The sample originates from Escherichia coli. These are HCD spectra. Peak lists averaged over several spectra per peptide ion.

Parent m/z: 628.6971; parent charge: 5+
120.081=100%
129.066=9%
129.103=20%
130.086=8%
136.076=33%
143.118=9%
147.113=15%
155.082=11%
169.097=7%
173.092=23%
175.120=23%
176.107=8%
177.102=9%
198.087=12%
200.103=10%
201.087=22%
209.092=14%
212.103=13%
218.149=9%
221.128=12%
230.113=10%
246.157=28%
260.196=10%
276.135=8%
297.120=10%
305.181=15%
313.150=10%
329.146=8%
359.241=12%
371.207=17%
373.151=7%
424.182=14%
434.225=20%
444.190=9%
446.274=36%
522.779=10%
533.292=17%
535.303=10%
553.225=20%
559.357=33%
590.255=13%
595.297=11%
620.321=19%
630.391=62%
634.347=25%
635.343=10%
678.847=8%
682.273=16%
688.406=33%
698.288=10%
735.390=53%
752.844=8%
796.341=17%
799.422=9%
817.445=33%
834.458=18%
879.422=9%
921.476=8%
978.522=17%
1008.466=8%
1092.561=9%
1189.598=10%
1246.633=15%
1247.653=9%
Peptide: AEQGGFSGPSATQSQAGGFQGPNGSVTTVESAK (0.99)
Mods: none
Formula: C131H203N39O51
Theoretical neutral mass: 3138.4490 Da
From protein: Protein YgiW (ygiW, P0ADU5)
Taxon: Escherichia coli
Order taken from the database: A1-E2, G4-F6, S7-Q20
Annotated peaks:
147.113	y1
218.149	y2
305.181	y3
434.225	y4
533.292	y5
634.347	y6
735.390	y7
834.458	y8
921.476	y9
978.522	y10
1092.561	y11
1189.598	y12
595.297	y12++
1246.633	y13
201.087	b2
329.146	b3
590.255	b6
129.103	y1-H2O
130.086	y1-NH3
678.847	y14-H2O++
173.092	a2
129.066	int(AG)
155.082	int(GP)
200.103	int(QA)
212.103	int(PN)
230.113	int(TQ)
276.135	int(FQ)
313.150	int(GPSA)
120.081	Imm-F
635.343	y6 iso1
1247.653	y13 iso1